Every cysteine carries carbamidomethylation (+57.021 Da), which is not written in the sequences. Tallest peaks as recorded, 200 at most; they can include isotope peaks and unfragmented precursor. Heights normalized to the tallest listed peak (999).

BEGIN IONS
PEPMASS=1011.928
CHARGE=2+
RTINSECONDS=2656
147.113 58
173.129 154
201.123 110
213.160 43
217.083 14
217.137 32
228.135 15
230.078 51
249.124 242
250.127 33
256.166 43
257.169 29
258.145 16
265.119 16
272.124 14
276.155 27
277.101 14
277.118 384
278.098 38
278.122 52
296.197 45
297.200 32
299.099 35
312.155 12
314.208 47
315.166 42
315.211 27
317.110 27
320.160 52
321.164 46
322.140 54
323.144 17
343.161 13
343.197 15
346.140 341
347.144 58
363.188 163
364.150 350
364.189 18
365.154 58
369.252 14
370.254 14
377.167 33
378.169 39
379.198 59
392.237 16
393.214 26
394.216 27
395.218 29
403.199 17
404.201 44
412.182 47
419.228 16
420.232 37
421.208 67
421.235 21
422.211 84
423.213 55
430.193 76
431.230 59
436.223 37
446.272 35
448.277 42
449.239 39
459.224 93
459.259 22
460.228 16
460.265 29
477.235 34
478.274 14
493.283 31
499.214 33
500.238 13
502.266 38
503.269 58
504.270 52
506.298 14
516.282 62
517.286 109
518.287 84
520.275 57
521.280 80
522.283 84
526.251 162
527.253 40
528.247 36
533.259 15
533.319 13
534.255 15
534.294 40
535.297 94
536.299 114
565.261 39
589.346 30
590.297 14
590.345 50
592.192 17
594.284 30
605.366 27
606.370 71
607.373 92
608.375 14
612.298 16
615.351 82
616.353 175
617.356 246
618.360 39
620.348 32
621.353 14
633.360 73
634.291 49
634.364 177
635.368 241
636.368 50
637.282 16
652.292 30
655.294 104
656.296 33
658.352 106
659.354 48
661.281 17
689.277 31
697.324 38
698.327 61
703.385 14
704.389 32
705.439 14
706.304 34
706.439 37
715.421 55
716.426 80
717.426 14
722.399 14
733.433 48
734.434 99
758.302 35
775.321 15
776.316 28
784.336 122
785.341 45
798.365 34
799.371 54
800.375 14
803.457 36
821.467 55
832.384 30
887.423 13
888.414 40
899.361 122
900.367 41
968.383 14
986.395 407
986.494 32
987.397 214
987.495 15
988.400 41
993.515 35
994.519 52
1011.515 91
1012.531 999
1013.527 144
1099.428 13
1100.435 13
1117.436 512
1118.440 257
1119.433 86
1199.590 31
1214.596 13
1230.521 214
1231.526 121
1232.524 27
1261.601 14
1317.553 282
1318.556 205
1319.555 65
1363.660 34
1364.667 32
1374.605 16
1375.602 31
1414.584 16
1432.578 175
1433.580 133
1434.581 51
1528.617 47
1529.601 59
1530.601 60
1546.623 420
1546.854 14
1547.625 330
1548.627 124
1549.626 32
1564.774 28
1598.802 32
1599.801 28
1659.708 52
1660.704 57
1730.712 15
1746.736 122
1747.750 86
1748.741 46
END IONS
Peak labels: {"147.11": "y1 +K", "276.16": "y2 +E", "363.19": "y3 +S", "526.25": "y4 +Y", "655.29": "y5 +E", "784.34": "y6 +E", "899.36": "y7 +D", "986.40": "y8 +S", "1117.44": "y9 +M", "1230.52": "y10 +L", "1317.55": "y11 +S", "1432.58": "y12 +D", "1546.62": "y13 +N", "1659.71": "y14 +I", "1746.74": "y15 +S", "277.12": "b2 +FE", "364.15": "b3 +S", "477.24": "b4 +I", "706.30": "b6 +ND", "258.15": "y2-H2O", "637.28": "y5-H2O", "968.38": "y8-H2O", "1099.43": "y9-H2O", "1528.62": "y13-H2O", "1529.60": "y13-NH3", "346.14": "b3-H2O", "459.22": "b4-H2O", "689.28": "b6-NH3", "775.32": "b7-H2O", "776.32": "b7-NH3", "888.41": "b8-H2O", "249.12": "a2", "449.24": "a4", "173.13": "internal SI-CO", "201.12": "internal SI", "217.08": "internal ES", "228.14": "internal IN", "230.08": "internal ND", "299.10": "internal NDS-H2O", "315.17": "internal SIN", "317.11": "internal NDS", "343.16": "internal IND", "430.19": "internal SIND", "250.13": "a2 iso1", "278.12": "b2 iso1", "347.14": "b3-H2O iso1", "364.19": "y3 iso1", "365.15": "b3 iso1", "460.23": "b4-H2O iso1", "527.25": "y4 iso1", "656.30": "y5 iso1", "785.34": "y6 iso1", "900.37": "y7 iso1", "987.40": "y8 iso1", "988.40": "y8 iso2", "1100.44": "y9-H2O iso1", "1118.44": "y9 iso1", "1231.53": "y10 iso1", "1232.52": "y10 iso2", "1318.56": "y11 iso1", "1319.56": "y11 iso2", "1433.58": "y12 iso1", "1434.58": "y12 iso2", "1530.60": "y13-NH3 iso1", "1547.63": "y13 iso1", "1548.63": "y13 iso2", "1549.63": "y13 iso3", "1660.70": "y14 iso1", "1747.75": "y15 iso1", "1748.74": "y15 iso2"}
Best hit: FESINDSLMSDEEYSEK
P(correct): 0.99
Modified residues: none | Elemental formula: C85H127N19O36S | Monoisotopic mass: 2021.8412 Da | Bonds covered: 15 of 16 | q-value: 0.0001 | Protein match: Slr0727 protein (slr0727, P72671) | Neutral mass: 2021.841 Da | Order not fixed by the main ion series: F1-E2

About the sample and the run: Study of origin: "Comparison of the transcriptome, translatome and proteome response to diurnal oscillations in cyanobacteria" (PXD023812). This one is from Synechocystis sp. PCC 6803 substr. GT-I. Experimental condition: strain: PCC 6803 substrain GT-I; material: cells; medium: BG-11; setting: turbidostat photobioreactor, artificial day-night light regime, 7% CO2. enzyme=trypsin. Instrument: Q Exactive HF (fragmentation by HCD).